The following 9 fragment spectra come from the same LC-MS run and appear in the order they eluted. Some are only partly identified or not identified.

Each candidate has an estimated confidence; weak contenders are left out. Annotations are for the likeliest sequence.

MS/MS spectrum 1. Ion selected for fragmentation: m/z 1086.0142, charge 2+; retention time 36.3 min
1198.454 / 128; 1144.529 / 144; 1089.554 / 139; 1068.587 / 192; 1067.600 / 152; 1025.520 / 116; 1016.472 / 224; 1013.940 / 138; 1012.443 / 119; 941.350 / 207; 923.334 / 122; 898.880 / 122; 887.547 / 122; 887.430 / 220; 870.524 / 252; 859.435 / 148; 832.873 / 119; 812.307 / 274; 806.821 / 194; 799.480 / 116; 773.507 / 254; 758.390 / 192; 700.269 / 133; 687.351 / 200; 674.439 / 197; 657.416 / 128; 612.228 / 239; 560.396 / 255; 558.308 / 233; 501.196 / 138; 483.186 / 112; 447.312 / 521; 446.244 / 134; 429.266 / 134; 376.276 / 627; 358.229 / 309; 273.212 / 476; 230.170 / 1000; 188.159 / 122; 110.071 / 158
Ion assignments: tag ion (230.170) | b1 (358.229) | y1 (376.276) | b2 (429.266) | y2 (447.312) | b3 (558.308) | y3 (560.396) | y4-17 (657.416) | y4 (674.439) | b4 (687.351) | b5 (758.390) | a6 (859.435) | b6 (887.430) | b7 (1016.472) | b8 (1144.529)
Candidate peptides:
1. (+229.16)-QAEEAEEQS(+79.97)N(+0.98)ANLAK(+229.16) (uncertain)
2. (+229.16)-QAEEAEEQS(+79.97)NANLAK(+229.16) at M+1 (outside chance)
3. (+229.16)-QAEEAEEQ(+0.98)S(+79.97)NANLAK(+229.16) (outside chance)
Either deamidation, or the instrument picked a heavier isotope.

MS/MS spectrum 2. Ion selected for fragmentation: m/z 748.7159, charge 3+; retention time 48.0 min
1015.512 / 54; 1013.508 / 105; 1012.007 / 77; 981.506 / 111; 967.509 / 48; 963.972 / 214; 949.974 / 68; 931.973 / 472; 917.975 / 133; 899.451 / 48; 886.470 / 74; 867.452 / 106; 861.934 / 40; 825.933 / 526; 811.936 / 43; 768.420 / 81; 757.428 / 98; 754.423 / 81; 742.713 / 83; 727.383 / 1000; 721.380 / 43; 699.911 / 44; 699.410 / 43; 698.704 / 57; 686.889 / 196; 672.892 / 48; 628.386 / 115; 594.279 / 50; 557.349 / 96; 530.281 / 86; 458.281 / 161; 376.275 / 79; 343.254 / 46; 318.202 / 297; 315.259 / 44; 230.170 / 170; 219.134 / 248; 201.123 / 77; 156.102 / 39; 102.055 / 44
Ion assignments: Imm-E (102.055) | tag ion (230.170) | a1 (315.259) | b1 (343.254) | y1 (376.275) | b2 (458.281) | b3 (557.349) | b4 (628.386) | precursor-64^3 (727.383) | precursor-18^3 (742.713) | b5 (757.428) | b6 (886.470) | b7 (1015.512)
Candidate peptides:
1. (+229.16)-IDVAEEEK(+72.02)YDM(+15.99)EVK(+229.16) (favoured)

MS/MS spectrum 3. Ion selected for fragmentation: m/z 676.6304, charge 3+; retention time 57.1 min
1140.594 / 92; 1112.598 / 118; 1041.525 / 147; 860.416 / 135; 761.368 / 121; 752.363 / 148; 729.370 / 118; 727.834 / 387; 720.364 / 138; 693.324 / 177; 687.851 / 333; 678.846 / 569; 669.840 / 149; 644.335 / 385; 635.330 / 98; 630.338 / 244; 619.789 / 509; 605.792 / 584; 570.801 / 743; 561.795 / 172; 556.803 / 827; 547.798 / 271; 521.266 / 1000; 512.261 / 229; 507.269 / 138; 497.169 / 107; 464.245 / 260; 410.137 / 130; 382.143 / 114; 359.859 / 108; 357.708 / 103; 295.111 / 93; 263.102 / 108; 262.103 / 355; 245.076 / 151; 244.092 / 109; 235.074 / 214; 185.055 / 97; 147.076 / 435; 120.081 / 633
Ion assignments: Imm-F (120.081) | y1 (147.076) | int SM(+15.99) (235.074) | y2-18 (244.092) | y2-17 (245.076) | y2 (262.103) | int FD (263.102) | int M(+15.99)F (295.111) | b5^2 (357.708) | int FSM(+15.99) (382.143) | int M(+15.99)FD (410.137) | b8-98^2 (464.245) | int SM(+15.99)FD (497.169) | b9-98^2 (521.266) | b10-98^2 (570.801) | b10^2 (619.789) | b11-98^2 (644.335) | b12-98^2 (687.851) | b11^2 (693.324) | b12-18^2 (727.834) | b13-98^2 (761.368) | b9-98 (1041.525) | b10-98 (1140.594)
Candidate peptides:
1. (+229.16)-RAGAEGSS(+79.97)NVFSM(+15.99)FDQ (uncertain)
2. (+229.16)-RAGAEGS(+79.97)SNVFSM(+15.99)FDQ (uncertain)
Positional isomers that this scan does not fully resolve.

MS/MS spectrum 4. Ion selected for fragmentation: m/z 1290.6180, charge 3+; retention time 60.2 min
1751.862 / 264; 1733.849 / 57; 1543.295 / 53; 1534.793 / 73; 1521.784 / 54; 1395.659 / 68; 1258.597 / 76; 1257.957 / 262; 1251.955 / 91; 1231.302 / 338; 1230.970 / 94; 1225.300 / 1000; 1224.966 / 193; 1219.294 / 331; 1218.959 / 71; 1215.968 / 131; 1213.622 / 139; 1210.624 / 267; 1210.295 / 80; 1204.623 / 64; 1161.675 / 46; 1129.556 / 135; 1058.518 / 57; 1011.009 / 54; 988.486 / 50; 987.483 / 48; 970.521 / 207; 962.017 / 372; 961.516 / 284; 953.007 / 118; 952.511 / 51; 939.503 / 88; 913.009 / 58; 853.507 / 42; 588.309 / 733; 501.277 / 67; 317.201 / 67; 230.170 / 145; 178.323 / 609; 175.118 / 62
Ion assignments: y1 (175.118) | tag ion (230.170) | b1 (317.201) | y5 (501.277) | y6 (588.309) | y11 (987.483) | y11 13C (988.486) | y12 (1058.518) | y13 (1129.556) | b9-98 (1204.623) | y14 (1258.597) | y15 (1395.659) | y19-18 (1733.849) | y19 (1751.862)
Candidate peptides:
1. (+229.16)-SPLRT(+79.97)S(+79.97)LASLRSEQSN(+0.98)GSVLHEAAAAAADSPAGTR at M+1 (outside chance)
2. (+229.16)-SPLRTS(+79.97)LASLRSEQSNGS(+79.97)VLHEAAAAAADSPAGTR at M+2 (outside chance)
3. (+229.16)-SPLRTS(+79.97)LAS(+79.97)LRSEQSNGSVLHEAAAAAADSPAGTR at M+2 (outside chance)
4. (+229.16)-SPLRTSLAS(+79.97)LRSEQSNGS(+79.97)VLHEAAAAAADSPAGTR at M+2 (outside chance)

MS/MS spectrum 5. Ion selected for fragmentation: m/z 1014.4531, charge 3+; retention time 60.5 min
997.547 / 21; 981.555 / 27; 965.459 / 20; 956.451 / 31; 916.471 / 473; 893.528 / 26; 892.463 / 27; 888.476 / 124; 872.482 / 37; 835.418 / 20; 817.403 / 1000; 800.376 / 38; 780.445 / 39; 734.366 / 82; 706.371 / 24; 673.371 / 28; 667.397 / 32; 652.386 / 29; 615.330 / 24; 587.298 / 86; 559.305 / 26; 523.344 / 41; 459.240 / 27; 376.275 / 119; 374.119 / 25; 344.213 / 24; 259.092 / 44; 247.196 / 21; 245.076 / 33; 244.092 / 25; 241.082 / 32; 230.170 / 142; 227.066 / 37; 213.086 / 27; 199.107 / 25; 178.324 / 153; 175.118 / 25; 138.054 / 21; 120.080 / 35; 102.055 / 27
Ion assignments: Imm-E (102.055) | Imm-F (120.080) | tag ion (230.170) | y1 (376.275) | y2 (523.344) | b5 (615.330) | y3 (652.386) | y4 (780.445) | y5 (893.528)
Candidate peptides:
1. (+229.16)-AGAEGS(+79.97)SN(+0.98)VFS(+79.97)MFDQTQIQEFK(+229.16) at M+1 (outside chance)
2. (+229.16)-AGAEGS(+79.97)SNVFS(+79.97)MFDQTQIQEFK(+229.16) at M+2 (outside chance)
3. (+229.16)-AGAEGS(+79.97)SNVFSMFDQT(+79.97)QIQEFK(+229.16) at M+2 (outside chance)
4. (+229.16)-AGAEGSS(+79.97)NVFS(+79.97)MFDQTQIQEFK(+229.16) at M+2 (outside chance)

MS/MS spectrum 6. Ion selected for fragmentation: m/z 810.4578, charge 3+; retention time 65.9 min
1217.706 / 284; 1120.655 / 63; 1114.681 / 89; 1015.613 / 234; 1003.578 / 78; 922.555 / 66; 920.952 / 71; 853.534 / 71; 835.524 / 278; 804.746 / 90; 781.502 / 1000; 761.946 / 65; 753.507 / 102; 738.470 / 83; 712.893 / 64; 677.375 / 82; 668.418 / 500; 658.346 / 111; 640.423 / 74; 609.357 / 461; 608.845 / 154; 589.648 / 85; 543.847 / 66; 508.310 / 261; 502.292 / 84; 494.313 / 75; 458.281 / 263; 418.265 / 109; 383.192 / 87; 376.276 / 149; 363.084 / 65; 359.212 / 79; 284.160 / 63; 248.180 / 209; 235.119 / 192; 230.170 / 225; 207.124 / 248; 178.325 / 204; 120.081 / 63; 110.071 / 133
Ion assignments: Imm-H (110.071) | int PH-28 (207.124) | tag ion (230.170) | int PH (235.119) | y3-98 (284.160) | b1 (359.212) | int PPTS (383.192) | y6-98^2 (418.265) | b2 (458.281) | b7^2 (508.310) | y10-98^2 (609.357) | a4 (640.423) | y10^2 (658.346) | b4 (668.418) | y5-98 (738.470) | a5 (753.507) | b5 (781.502) | y6-98 (835.524) | y7-98 (922.555) | b7 (1015.613) | b8 (1114.681) | y9-98 (1120.655) | y10-98 (1217.706)
Candidate peptides:
1. (+229.16)-EVPLLPHVPPTSPPK(+229.16)S(+79.97)PV (favoured)
2. (+229.16)-EVPLLPHVPPTS(+79.97)PPK(+229.16)SPV (outside chance)
Positional isomers that this scan does not fully resolve.

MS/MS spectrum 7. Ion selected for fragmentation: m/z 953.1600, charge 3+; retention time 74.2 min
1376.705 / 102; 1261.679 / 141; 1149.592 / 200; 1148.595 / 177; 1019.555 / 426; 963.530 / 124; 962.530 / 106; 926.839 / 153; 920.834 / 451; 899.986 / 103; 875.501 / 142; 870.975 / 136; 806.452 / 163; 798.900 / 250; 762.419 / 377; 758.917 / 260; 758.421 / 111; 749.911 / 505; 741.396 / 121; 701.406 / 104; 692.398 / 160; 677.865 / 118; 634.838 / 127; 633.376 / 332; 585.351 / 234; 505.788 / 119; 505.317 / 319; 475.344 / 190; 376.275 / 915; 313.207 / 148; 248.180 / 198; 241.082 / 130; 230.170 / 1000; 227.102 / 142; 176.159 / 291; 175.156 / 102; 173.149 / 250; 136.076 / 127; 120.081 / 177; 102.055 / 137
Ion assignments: Imm-E (102.055) | tag ion (230.170) | y1 (376.275) | y2 (505.317) | b4^2 (505.788) | b6-98^2 (585.351) | y3 (633.376) | b8-98^2 (692.398) | b9-98^2 (749.911) | y4 (762.419) | b9^2 (798.900) | b10-98^2 (806.452) | b11-98^2 (870.975) | y5 (875.501) | y6 (962.530) | y6 13C (963.530) | y7 (1019.555) | y8 (1148.595) | y8 13C (1149.592) | y9 (1261.679) | y10 (1376.705)
Candidate peptides:
1. (+229.16)-T(+79.97)K(+229.16)LEQQ(+0.98)VDDLEGSLEQEK(+229.16) (uncertain)
2. (+229.16)-T(+79.97)K(+229.16)LEQ(+0.98)QVDDLEGSLEQEK(+229.16) (outside chance)

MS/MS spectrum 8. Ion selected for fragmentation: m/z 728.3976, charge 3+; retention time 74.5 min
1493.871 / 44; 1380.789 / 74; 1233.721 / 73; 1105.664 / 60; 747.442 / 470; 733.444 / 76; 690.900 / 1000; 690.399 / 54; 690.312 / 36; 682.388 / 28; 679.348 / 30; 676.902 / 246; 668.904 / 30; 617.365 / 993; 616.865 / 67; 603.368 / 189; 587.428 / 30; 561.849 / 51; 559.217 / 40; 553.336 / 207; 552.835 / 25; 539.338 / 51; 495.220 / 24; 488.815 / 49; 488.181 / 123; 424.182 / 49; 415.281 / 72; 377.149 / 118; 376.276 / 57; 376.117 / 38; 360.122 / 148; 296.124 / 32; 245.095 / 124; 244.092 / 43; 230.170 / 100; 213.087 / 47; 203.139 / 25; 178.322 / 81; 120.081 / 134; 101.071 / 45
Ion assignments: Imm-Q (101.071) | Imm-F (120.081) | y2 (203.139) | tag ion (230.170) | b3^2 (415.281) | b4^2 (488.815) | b5^2 (553.336) | b1 (587.428) | b6^2 (617.365) | b7-17^2 (682.388) | b7^2 (690.900) | b8^2 (747.442) | b5 (1105.664) | b6 (1233.721) | b7 (1380.789) | b8 (1493.871)
Candidate peptides:
1. (+229.16)-K(+229.16)IEFEQFLPMMQAI (secure)

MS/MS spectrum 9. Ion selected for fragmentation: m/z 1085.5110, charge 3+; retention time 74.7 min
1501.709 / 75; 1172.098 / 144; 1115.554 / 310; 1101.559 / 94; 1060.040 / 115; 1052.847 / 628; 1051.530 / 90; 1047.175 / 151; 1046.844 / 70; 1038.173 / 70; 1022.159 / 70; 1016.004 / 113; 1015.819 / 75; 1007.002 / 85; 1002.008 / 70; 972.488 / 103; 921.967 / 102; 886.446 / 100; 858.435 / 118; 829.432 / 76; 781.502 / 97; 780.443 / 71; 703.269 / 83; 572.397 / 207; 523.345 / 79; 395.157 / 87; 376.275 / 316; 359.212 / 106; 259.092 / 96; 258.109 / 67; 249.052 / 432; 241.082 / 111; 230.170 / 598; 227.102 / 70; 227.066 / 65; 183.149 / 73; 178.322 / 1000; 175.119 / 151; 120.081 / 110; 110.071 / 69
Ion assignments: tag ion (230.170) | b1 (359.212) | y1 (376.275) | b12^2 (829.432) | b14^2 (886.446) | b15^2 (921.967)
Candidate peptides:
1. (+229.16)-ELEEISERLEEAGGAT(+79.97)S(+79.97)AQIEMNK(+229.16) at M+2 (uncertain)

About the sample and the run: Sample origin: Mus musculus. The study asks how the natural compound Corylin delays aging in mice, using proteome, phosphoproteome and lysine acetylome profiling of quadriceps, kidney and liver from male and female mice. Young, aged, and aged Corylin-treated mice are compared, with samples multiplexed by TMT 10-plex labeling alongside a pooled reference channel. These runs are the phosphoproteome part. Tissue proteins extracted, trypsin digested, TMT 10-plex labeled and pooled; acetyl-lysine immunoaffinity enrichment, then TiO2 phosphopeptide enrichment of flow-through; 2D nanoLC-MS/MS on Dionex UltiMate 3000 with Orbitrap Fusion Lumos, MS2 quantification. Recorded for this sample: strain: C57BL/6J; material: quadriceps muscle; extract: TiO2 phosphopeptide enrichment (acetyl-lysine flow-through); sex: female; mixed groups: young, aged, aged + Corylin, pooled reference. Enzyme used for proteolysis: trypsin. Acquired on Orbitrap Fusion Lumos.